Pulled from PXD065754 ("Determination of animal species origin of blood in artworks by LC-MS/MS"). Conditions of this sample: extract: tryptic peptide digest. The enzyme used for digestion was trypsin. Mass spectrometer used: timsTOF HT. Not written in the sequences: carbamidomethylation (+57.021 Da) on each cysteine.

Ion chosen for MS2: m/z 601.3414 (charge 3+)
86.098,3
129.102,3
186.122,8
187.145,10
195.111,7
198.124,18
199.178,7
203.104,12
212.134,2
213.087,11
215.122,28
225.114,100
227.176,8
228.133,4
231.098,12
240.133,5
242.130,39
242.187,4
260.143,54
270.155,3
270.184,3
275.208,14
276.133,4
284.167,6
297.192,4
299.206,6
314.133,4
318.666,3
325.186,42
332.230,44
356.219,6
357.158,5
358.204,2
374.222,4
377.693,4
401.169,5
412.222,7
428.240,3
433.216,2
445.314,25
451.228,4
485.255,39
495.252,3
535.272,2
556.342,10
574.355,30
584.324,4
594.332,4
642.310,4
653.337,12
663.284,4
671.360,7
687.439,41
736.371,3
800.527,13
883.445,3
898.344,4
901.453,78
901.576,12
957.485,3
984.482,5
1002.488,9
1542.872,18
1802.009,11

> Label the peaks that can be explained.
imm. L/I at 86.098 | y(1)-18 at 129.102 | int GK at 186.122 | int TE-28 at 203.104 | int TE-18 at 213.087 | int LL at 227.176 | int QV at 228.133 | int TE at 231.098 | b(2)-18 at 242.130 | b(2) at 260.143 | y(2) at 275.208 | int IGK at 299.206 | int PQV at 325.186 | y(3) at 332.230 | int LLE at 356.219 | int MPQ at 357.158 | b(7)-18(2+) at 377.693 | int PQVS at 412.222 | y(4) at 445.314 | b(8)(2+) at 451.228 | b(4) at 485.255 | y(5)-18 at 556.342 | y(5) at 574.355 | b(5) at 584.324 | int PQVSTE at 642.310 | b(6)-18 at 653.337 | b(6) at 671.360 | y(6) at 687.439 | y(7) at 800.527 | b(8)-18 at 883.445 | b(8) at 901.453 | y(8) at 901.576 | b(9)-18 at 984.482 | b(9) at 1002.488 | y(14) at 1542.872 | prec at 1802.009

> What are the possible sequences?
KMPQVSTETLLEIGKK (prob. 99%)

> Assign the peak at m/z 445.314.
The ion y(4) accounts for m/z 445.314: the last 4 residues (IGKK), charge 1+.

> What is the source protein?
Albumin (LOC106041911, A0A8B9EC57, Anser cygnoides), residues 442 to 457.